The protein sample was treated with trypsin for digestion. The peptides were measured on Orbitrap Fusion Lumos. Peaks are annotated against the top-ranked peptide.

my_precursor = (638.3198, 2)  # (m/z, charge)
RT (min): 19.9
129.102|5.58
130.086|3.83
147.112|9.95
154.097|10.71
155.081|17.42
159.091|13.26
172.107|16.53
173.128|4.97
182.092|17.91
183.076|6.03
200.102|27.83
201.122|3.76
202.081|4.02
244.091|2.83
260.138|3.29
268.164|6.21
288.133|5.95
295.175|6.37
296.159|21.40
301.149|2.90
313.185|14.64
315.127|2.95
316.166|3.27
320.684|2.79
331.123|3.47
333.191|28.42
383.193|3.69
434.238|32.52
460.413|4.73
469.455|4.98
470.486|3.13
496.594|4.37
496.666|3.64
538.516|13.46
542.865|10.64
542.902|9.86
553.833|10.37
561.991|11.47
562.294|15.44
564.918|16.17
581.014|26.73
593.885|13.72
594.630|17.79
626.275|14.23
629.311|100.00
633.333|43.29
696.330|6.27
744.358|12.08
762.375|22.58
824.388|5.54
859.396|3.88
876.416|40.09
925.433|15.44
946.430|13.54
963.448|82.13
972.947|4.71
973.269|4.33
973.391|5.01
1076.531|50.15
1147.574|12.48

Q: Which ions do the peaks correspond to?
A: 147.112 (y1), 333.191 (y2), 434.238 (y3), 562.294 (y4), 633.333 (y5), 762.375 (y6), 876.416 (y7), 963.448 (y8), 1076.531 (y9), 1147.574 (y10), 200.102 (b2), 313.185 (b3), 129.102 (y1-H2O), 130.086 (y1-NH3), 316.166 (y2-NH3), 744.358 (y6-H2O), 859.396 (y7-NH3), 946.430 (y8-NH3), 182.092 (b2-H2O), 183.076 (b2-NH3), 295.175 (b3-H2O), 296.159 (b3-NH3), 383.193 (b4-NH3), 626.275 (b6-NH3), 696.330 (b7-H2O), 824.388 (b8-H2O), 925.433 (b9-H2O), 172.107 (a2), 629.311 (parent-H2O++), 173.128 (int(LS-CO)), 201.122 (int(LS)), 202.081 (int(SN)), 244.091 (int(NE)), 260.138 (int(TW-CO)), 288.133 (int(TW)), 301.149 (int(AQT)), 315.127 (int(NEA)), 331.123 (int(SNE)), 159.091 (imm W)

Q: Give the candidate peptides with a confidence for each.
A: QALSNEAQTWK, confident, 99%

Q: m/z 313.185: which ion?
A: m/z 313.185: b3, the first 3 residues (QAL), charge 1+.

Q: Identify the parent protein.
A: Outer-arm dynein gamma (SS50377_25678, A0A9P8RWI0), residues 1276 to 1286; number of other genes with the same peptide: 1.